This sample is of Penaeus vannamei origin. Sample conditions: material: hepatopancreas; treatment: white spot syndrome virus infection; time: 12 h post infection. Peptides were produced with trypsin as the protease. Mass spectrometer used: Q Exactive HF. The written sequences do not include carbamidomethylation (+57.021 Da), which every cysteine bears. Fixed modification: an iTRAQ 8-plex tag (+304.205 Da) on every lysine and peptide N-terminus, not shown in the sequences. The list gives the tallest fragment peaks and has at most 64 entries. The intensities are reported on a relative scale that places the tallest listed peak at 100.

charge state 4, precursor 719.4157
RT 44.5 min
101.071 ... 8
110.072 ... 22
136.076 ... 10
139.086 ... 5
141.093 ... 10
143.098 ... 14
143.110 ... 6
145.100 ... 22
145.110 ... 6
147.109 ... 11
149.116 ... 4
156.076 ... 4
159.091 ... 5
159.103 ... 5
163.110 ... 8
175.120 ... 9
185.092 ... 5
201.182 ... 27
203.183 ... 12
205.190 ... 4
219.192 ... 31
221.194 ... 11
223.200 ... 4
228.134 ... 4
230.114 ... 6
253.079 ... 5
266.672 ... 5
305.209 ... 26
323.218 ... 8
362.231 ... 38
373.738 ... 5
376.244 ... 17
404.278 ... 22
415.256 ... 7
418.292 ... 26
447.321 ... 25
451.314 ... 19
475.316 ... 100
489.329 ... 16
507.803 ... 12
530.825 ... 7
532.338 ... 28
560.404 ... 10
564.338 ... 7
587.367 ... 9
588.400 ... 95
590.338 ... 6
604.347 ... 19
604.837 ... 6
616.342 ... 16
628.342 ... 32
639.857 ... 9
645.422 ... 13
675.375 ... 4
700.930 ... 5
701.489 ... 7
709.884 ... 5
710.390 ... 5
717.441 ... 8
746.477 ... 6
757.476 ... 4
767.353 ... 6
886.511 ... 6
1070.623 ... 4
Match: VQITTQQEELNILKPENIR
Estimated probability: 99%
Lower-ranked matches: none
Modifications: only the fixed ones; Chemical formula: C112[13C]14H216N34[15N]2O39; Precursor error: -3.4 ppm; Share of listed intensity explained: 17%; Backbone bonds with an ion: 11 of 18; Precursor neutral mass: 2873.634 Da; Stretches of unproven order: T5-Q7, N11-I12, P15-I18
Peak identities: 101.071: imm Q | 175.120: y1 | 404.278: b1 | 530.825: y6++ | 532.338: b2 | 587.367: y7++ | 628.342: y5 | 645.422: b3 | 700.930: y9++ | 710.390: y15+++ | 746.477: b4 | 757.476: y10++ | 886.511: y12++